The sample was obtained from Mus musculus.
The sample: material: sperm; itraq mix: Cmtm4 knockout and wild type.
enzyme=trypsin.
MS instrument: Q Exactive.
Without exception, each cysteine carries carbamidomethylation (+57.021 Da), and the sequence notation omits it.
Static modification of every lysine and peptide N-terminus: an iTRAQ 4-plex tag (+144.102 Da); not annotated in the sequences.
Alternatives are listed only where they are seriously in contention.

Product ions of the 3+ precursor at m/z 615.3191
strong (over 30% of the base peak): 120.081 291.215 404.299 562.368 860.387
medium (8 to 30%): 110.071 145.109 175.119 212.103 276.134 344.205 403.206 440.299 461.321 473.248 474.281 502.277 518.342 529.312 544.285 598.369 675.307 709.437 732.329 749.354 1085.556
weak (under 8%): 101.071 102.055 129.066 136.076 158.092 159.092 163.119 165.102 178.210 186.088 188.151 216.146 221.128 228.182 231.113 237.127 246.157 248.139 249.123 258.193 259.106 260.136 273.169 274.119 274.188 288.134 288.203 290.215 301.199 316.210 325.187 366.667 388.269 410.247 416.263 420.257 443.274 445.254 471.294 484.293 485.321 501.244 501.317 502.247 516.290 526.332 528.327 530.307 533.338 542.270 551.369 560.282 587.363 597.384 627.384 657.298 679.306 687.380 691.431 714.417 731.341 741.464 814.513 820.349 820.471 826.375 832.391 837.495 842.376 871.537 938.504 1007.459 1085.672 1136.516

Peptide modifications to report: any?
No, nothing to report.

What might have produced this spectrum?
AGAESDGQFQFTGIK (0.99)

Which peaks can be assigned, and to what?
101.071: Imm-Q, 102.055: Imm-E, 120.081: Imm-F, 129.066: int GA, 145.109: cleaved tag, 158.092: int GQ-28, 186.088: int GQ, 188.151: a1, 216.146: b1, 221.128: int FT-28, 231.113: int FT-18, 248.139: int QF-28, 249.123: int FT, 273.169: b2, 274.188: y1-17, 276.134: int QF, 291.215: y1, 316.210: a3, 344.205: b3, 404.299: y2, 410.247: y6-18^2, 445.254: a4, 461.321: y3, 473.248: b4, 542.270: b5-18, 560.282: b5, 562.368: y4, 657.298: b6-18, 675.307: b6, 691.431: y5-18, 709.437: y5, 732.329: b7, 820.471: y6-17, 832.391: a8, 837.495: y6, 842.376: b8-18, 860.387: b8, 1007.459: b9

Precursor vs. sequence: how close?
The calculated m/z equals 615.3191; accordingly, the error equals 0.0 ppm.

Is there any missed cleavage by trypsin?
None present.